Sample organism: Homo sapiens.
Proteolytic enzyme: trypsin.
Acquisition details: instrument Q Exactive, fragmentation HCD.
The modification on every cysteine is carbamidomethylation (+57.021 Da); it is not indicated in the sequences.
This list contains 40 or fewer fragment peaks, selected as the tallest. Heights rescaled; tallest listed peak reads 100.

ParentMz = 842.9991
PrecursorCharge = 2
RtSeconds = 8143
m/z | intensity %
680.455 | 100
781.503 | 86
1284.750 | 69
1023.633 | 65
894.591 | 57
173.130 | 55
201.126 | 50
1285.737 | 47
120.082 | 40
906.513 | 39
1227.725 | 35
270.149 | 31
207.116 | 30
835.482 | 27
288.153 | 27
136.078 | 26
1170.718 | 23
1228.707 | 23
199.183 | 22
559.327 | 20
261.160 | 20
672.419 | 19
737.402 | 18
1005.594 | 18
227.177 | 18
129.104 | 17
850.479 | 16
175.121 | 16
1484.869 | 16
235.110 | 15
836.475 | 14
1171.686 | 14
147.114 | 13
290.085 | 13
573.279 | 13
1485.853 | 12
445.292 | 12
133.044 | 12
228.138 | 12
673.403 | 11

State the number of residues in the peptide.
The peptide is 16 residues long.

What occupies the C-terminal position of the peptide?
Arginine [R].

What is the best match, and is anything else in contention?
TVSLGGFEITPPVVLR - 0.99

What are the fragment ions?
[(120.082, "imm(F)"), (173.130, "a2"), (175.121, "y1"), (201.126, "b2"), (228.138, "internal-LGG"), (270.149, "b3-H2O"), (680.455, "y6"), (781.503, "y7"), (894.591, "y8"), (1023.633, "y9"), (1227.725, "y11"), (1284.750, "y12"), (1484.869, "y14")]

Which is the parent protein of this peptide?
Nucleophosmin (NPM1, P06748), residues 86 to 101.

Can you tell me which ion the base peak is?
You are looking at y6 at m/z 680.455, which corresponds to the last 6 residues (PPVVLR), charge 1+.

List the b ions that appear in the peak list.
b2.